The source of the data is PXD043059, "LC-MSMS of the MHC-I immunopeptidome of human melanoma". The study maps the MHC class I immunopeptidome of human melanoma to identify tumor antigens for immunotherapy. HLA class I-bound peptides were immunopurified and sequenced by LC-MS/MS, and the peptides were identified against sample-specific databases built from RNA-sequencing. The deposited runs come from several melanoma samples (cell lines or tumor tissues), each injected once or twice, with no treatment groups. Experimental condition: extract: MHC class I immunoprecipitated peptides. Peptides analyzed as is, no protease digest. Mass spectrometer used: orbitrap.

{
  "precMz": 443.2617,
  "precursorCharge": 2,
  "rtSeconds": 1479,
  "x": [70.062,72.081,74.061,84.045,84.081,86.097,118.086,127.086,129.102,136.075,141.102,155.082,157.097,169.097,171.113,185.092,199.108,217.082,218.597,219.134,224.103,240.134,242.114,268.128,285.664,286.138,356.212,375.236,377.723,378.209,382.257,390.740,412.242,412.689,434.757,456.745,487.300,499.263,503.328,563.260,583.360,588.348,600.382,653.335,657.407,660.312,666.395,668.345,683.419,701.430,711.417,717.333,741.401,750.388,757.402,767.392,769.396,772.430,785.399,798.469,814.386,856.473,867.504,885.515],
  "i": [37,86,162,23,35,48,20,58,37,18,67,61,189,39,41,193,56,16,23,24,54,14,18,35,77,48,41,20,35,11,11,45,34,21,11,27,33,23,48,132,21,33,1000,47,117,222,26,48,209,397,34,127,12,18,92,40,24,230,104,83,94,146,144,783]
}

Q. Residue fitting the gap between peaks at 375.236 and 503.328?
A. Gap 128.092: lysine (K), residue mass 128.095.

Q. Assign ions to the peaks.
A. y2 at 219.134; y3 at 375.236; y4 at 503.328; y5 at 600.382; y6 at 701.430; b2 at 185.092; b3 at 286.138; y5-NH3 at 583.360; y6-H2O at 683.419; y7-H2O++ at 390.740; b3-H2O at 268.128; a2 at 157.097; p at 885.515; internal PKR at 382.257; Imm-T at 74.061; Imm-K-NH3 at 84.081; Imm-L/I at 86.097

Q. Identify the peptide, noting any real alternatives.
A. SPTPKRSL (near certain, 99%)

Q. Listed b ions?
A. b2 and b3.

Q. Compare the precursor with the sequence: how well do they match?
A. Theory gives m/z 443.2613; the error is then +1.0 ppm.

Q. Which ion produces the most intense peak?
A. The ion at m/z 600.382 is y5, corresponding to the last 5 residues (PKRSL), charge 1+.